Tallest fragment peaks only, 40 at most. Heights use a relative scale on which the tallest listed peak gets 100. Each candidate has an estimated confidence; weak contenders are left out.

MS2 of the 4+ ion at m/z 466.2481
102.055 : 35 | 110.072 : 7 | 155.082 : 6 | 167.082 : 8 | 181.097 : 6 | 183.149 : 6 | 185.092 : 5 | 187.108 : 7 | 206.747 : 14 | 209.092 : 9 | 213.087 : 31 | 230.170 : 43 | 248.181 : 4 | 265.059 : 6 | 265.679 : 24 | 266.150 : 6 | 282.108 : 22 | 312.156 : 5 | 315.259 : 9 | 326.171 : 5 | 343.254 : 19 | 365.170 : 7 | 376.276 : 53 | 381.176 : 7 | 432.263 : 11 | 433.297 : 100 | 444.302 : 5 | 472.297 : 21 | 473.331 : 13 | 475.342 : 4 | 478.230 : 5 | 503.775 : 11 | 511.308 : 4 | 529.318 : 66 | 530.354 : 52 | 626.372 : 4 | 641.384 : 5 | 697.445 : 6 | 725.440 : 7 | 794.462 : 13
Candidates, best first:
#1 [TMT6plex]-LEGPVS[Phospho]PDVEPGK[TMT6plex] (prob. 99%)
Calculated monoisotopic mass: 1860.9640 Da
Protein match: Histone-lysine N-methyltransferase 2D (KMT2D, O14686)
Protein's organism: Homo sapiens
Precursor neutral mass: 1860.963 Da
Order not shown by the fragments: S6-E10
What each peak is: 433.30: y2, 529.32: b3, 376.28: y1, 530.35: y3, 230.17: whole tag, 102.06: imm. E, 213.09: int PD, 265.68: y3++, 472.30: b2, 343.25: b1, 794.46: b6-H3PO4, 315.26: a1, 725.44: b5, 697.45: a5, 155.08: int GP, 265.06: int S[Phospho]P, 312.16: int PDV, 641.38: y4-H2O, 185.09: int PD-CO, 444.30: a2, 326.17: int VEP, 511.31: b3-H2O, 626.37: b4

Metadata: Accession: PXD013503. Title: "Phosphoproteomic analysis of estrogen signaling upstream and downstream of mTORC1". The material is from Homo sapiens. Conditions of this sample: strain: MCF-7; material: cells; mixed conditions: estrogen; estrogen plus rapamycin. The instrument in this experiment was Q Exactive.